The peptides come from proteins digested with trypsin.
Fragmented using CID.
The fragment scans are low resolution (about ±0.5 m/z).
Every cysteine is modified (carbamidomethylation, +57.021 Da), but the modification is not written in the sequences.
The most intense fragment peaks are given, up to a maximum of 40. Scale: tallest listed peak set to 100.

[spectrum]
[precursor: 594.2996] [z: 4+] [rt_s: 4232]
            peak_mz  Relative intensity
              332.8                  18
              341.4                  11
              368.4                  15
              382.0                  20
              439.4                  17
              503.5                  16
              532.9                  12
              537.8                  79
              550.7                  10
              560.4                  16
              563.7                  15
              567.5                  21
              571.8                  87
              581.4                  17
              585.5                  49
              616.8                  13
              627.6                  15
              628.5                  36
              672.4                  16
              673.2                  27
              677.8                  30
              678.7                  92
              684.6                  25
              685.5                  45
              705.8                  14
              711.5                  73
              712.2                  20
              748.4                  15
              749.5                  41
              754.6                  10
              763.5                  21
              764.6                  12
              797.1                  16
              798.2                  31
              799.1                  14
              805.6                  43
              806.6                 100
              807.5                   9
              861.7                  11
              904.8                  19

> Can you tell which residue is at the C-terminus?
Arginine, i.e. R.

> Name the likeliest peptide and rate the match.
- LKVPEPVNQNIYEM[+15.9949]NREER (confidence 0.99)

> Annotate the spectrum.
y8²⁺ = 571.8 | y9²⁺ = 628.5 | y10²⁺ = 685.5 | y11²⁺ = 749.5 | y12²⁺ = 806.6 | y14²⁺ = 904.8 | y16³⁺ = 678.7 | b3 = 341.4 | b5 = 567.5 | b6²⁺ = 332.8 | b7 = 763.5 | b8²⁺ = 439.4 | b9²⁺ = 503.5 | b10²⁺ = 560.4 | b11²⁺ = 616.8 | b7+i = 764.6